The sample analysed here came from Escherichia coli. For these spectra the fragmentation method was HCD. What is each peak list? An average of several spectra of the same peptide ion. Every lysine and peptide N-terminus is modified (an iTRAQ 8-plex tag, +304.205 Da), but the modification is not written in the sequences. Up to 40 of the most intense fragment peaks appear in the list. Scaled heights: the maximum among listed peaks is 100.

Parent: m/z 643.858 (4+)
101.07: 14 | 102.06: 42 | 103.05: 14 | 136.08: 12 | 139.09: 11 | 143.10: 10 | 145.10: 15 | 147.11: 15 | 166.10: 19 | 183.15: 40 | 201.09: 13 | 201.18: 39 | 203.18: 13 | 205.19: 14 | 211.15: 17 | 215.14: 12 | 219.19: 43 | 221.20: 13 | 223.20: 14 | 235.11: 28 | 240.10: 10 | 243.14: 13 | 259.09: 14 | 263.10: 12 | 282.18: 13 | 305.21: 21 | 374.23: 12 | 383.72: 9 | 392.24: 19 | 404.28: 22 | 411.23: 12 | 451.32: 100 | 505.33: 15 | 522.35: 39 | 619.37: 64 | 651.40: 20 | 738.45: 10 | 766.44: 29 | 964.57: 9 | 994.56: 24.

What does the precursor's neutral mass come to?
Using (m/z − 1.00728) × 4, the mass is 2571.403 Da.

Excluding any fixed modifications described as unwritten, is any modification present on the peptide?
No, none to report.

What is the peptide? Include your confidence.
SLNFLDFEQPIAELEAK
Conf.: 0.99
Alternative assignments: none

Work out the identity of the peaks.
y(1) (451.32) | b(3) (619.37) | imm(E) (102.06) | y(2) (522.35) | b(4) (766.44) | b(6) (994.56) | whole tag (305.21) | y(3) (651.40) | b(1) (392.24) | b(2) (505.33) | imm(Q) (101.07) | PIA internal (282.18) | PIAE internal (411.23) | y(4)-NH3^2 (374.23) | a(4) (738.45) | y(6) (964.57)

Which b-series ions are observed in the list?
b1, b2, b3, b4 and b6.

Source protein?
Acetyl-coenzyme A carboxylase carboxyl transferase subunit alpha (accA, P0ABD5), residues 2 to 18.

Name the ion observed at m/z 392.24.
m/z 392.24 is due to b(1), that is, the first residue (S), charge 1+.

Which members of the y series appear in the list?
y1, y2, y3 and y6.